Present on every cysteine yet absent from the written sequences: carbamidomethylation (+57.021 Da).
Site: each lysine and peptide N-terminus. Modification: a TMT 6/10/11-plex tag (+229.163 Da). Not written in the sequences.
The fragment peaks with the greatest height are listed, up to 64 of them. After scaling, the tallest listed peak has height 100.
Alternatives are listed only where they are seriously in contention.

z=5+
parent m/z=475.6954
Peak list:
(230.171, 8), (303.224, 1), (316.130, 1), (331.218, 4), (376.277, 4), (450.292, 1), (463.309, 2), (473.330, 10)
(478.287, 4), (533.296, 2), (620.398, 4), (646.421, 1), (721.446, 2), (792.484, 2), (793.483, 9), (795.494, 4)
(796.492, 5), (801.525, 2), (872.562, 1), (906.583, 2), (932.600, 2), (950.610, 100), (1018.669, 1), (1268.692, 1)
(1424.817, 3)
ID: VKDAVEQQGEVKK 0.90
PTMs: only the fixed ones
Elemental formula: C94[13C]16H188N22[15N]4O30
Precursor mass error: +0.1 ppm
Intensity explained: 9%
Bonds covered: 4 of 12
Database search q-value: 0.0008
Protein match: Cell growth-regulating nucleolar protein (LYAR, Q9NX58)
Position in protein: 174-186
Organism: Homo sapiens
Stretches of unproven order: V1-D3, V5-Q8, G9-K12
Annotation: 230.17: cleaved tag, 376.28: y1, 801.53: b3, 872.56: b4, 1018.67: y5

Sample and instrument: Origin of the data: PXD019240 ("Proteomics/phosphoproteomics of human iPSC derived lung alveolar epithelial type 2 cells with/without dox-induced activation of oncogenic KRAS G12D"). The sample under study is from Homo sapiens. The sample: strain: iPSC line with NKX2-1 GFP and SFTPC tdTomato reporters; material: iPSC-derived alveolar epithelial type 2 cells; genotype: doxycycline-inducible KRAS G12D in AAVS1; extract: whole proteome; tmt mix: doxycycline vs vehicle. Protease used: trypsin. Data were collected on Q Exactive HF-X. The software merged each recognised isotope cluster into one peak at charge 1.